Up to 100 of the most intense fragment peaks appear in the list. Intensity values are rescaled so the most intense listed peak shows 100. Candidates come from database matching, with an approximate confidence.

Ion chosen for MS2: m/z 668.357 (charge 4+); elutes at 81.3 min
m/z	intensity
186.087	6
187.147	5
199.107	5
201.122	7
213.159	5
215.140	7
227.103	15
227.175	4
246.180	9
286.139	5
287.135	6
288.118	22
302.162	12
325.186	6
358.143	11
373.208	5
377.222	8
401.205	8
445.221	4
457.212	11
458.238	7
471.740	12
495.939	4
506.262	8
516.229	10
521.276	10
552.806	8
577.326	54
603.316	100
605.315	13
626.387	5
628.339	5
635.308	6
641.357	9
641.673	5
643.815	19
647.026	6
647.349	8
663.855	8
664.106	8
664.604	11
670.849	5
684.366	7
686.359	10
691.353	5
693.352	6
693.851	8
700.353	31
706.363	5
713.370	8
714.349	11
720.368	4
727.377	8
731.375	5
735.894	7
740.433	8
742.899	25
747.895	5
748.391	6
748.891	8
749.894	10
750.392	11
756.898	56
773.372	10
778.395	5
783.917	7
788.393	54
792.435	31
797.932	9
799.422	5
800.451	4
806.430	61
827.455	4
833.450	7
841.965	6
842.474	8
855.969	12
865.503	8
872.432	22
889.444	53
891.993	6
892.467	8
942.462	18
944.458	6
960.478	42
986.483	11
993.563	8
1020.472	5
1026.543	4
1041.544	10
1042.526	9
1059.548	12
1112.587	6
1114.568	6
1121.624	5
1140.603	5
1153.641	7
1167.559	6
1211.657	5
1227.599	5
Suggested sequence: TADLDKEVNKGDILVVATGQPEMVK
Reliability: almost certain, 99%
PTMs: none
Formula: C115H196N30O40S
Intensity explained: 66%
Cleavages seen: 20 of 24
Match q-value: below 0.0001
Neutral mass: 2669.399 Da
Ions assigned: internal GQ at 186.087, internal PE-CO at 199.107, internal LV at 213.159, internal PE at 227.103, internal IL at 227.175, y2 at 246.180, internal GDI at 286.139, internal TGQ at 287.135, b3 at 288.118, y5++ at 302.162, internal PEM at 358.143, a4 at 373.208, y3 at 377.222, b4 at 401.205, y8++ at 445.221, internal PEMV at 457.212, y9-H2O++ at 471.740, y4 at 506.262, b5 at 516.229, y10-H2O++ at 521.276, y5 at 603.316, b18+++ at 628.339, b12-NH3++ at 635.308, b12++ at 643.815, b19+++ at 647.349, prec-H2O++++ at 663.855, prec-NH3++++ at 664.106, b13-H2O++ at 691.353, b13++ at 700.353, y6-H2O at 713.370, y6-NH3 at 714.349, y6 at 731.375, b14-H2O++ at 747.895, b14-NH3++ at 748.391, b14-NH3++ isotope at 748.891, b14++ at 756.898, b7 at 773.372, y7 at 788.393, b15-NH3++ at 797.932, b15++ at 806.430, y23+++ at 833.450, b16++ at 855.969, b8 at 872.432, y8 at 889.444, y9-H2O at 942.462, y9 at 960.478, b9 at 986.483, y10-H2O at 1041.544, y10-NH3 at 1042.526, y10 at 1059.548, b10 at 1114.568, y11-H2O at 1140.603

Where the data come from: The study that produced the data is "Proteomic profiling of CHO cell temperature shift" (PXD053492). The sample comes from Cricetulus griseus. Recorded for this sample: strain: CHO-K1 (monoclonal antibody producing); material: cells; medium: SFM-II; treatment: 37 °C (no shift). Digestion: trypsin. Instrument: Orbitrap Eclipse; fragmentation: HCD.